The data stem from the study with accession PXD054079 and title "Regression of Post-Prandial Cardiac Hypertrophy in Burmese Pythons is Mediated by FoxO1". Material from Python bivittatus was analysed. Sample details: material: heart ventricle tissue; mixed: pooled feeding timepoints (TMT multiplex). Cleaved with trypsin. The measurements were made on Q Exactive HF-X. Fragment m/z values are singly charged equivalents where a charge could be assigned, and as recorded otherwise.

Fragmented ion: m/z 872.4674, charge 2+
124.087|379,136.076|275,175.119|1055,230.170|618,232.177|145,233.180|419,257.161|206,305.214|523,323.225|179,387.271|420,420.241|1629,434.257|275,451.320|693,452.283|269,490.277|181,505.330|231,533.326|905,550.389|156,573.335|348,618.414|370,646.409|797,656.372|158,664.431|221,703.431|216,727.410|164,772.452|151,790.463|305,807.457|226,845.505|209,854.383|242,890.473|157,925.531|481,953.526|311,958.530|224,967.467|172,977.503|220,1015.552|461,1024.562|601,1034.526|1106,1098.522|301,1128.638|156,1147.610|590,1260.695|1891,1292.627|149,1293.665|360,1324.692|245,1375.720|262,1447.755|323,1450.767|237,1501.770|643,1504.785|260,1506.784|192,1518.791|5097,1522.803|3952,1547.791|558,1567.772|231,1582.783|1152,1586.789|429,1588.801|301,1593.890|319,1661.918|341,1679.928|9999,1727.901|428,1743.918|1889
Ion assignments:
175.119	y1+ +R
387.271	y3+ +LV
573.335	y5+ +GE
1098.522	y10+
1324.692	y12+ +LI
420.241	b1+ +(tmtpro)-D
533.326	b2+ +L
646.409	b3+ +I
703.431	b4+ +G
790.463	b5+ +S
953.526	b6+ +Y
1024.562	b7+ +A
257.161	y2-NH3+
656.372	y6-CH4SO+
727.410	y7-CH4SO+
890.473	y8-CH4SO+
977.503	y9-CH4SO+
1034.526	y10-CH4SO+
1147.610	y11-CH4SO+
1260.695	y12-CH4SO+
772.452	b5-H2O+
1293.665	b10-CH4SO+
505.330	a2+
618.414	a3+
925.531	a6+
1743.918	prec+
136.076	imm(Y)
305.214	cleaved tag
Interpretation: (tmtpro)-DLIGSYAM(ox)GELVR (99%)
Formula: C70[13C]7H127N17[15N]2O24S; Calculated monoisotopic mass: 1742.9198 Da; Precursor mass error: +0.3 ppm; Backbone bonds with an ion: 10 of 12; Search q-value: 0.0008; From protein: Armadillo repeat protein deleted in velo-cardio-facial syndrome isoform X1 (ARVCF, A0A9F5MR08); Position in protein: 767-779; Organism: Python bivittatus